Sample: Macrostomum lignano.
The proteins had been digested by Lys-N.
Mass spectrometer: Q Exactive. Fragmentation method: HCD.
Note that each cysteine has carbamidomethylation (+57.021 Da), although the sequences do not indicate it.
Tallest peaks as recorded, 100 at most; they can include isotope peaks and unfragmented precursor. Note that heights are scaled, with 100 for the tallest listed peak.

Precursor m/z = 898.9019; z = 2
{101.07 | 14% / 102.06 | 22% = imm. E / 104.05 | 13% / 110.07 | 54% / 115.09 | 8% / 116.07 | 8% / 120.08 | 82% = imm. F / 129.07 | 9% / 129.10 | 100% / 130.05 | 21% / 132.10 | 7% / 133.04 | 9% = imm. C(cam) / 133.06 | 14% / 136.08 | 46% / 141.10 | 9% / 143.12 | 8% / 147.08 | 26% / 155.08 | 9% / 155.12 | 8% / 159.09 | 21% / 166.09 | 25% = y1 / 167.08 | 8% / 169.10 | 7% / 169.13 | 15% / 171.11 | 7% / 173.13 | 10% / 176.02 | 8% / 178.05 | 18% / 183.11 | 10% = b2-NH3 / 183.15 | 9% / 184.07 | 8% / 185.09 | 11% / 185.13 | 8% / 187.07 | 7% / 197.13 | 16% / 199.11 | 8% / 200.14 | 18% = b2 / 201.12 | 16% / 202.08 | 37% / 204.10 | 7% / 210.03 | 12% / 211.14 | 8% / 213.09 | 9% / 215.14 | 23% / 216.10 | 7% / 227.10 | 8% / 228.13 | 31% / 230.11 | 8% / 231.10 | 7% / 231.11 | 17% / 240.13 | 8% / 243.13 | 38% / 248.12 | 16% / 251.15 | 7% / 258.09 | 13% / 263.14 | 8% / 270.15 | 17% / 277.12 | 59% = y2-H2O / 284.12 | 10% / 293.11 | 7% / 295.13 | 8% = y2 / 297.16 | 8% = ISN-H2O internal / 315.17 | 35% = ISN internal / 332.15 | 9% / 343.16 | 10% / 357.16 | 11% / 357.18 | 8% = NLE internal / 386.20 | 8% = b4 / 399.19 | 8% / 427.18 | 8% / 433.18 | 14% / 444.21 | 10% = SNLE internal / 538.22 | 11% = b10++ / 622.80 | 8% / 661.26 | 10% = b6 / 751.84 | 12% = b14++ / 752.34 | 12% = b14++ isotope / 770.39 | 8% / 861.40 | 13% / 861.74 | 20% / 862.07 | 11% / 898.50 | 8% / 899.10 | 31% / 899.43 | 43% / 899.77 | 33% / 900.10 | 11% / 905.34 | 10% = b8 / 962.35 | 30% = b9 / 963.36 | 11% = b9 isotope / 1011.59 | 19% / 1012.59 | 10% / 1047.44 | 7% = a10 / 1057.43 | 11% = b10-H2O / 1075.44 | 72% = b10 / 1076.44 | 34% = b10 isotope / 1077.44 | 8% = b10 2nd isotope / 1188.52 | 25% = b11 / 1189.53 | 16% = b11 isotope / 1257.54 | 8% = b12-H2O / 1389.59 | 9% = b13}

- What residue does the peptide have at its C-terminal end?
  F = phenylalanine.

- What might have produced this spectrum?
  KAADCDEDGLISNLEF, very likely, 90%

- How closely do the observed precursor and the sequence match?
  Compared with the calculated m/z (898.9040), the error amounts to -2.3 ppm.

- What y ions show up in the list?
  y1 and y2.

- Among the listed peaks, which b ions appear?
  b2, b4, b6, b8, b9, b10, b11, b13 and b14.